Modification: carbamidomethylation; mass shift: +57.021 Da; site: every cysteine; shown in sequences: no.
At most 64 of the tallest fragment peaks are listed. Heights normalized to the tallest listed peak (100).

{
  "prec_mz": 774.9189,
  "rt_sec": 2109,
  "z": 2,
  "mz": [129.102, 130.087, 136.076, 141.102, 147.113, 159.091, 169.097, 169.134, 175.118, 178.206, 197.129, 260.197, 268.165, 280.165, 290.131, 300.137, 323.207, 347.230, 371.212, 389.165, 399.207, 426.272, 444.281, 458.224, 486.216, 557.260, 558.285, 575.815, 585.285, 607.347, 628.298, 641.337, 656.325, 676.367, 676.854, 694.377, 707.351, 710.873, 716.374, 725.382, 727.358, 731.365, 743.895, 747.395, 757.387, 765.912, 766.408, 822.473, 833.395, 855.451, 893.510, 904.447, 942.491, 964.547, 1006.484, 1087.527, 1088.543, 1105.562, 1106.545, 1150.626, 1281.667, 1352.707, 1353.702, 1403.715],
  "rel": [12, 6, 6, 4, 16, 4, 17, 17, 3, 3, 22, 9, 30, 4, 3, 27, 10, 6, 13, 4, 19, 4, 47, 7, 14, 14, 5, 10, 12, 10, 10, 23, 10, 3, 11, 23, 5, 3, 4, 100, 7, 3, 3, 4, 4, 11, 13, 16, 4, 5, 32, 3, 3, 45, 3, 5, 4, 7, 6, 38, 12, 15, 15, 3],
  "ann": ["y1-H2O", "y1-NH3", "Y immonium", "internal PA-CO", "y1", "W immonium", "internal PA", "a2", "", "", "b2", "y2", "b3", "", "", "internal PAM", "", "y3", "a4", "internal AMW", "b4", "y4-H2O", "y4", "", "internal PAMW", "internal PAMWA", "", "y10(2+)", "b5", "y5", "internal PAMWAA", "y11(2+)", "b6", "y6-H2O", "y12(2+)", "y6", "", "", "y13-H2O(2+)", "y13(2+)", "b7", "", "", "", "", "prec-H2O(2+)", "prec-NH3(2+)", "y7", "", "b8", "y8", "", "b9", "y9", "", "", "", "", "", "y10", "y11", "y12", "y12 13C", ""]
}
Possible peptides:
1. VPAMWAAKSYPSLK - almost certain
Modified residues: none
Calculated monoisotopic mass: 1547.8170 Da
Precursor error: +4.0 ppm
Explained intensity: 88%
Observed mass: 1547.823 Da
Order not shown by the fragments: none

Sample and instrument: The sample: run type: standard; material: synthetic tryptic peptide pool. Which instrument and fragmentation? Orbitrap Fusion ETD and HCD. Source: synthetic peptides.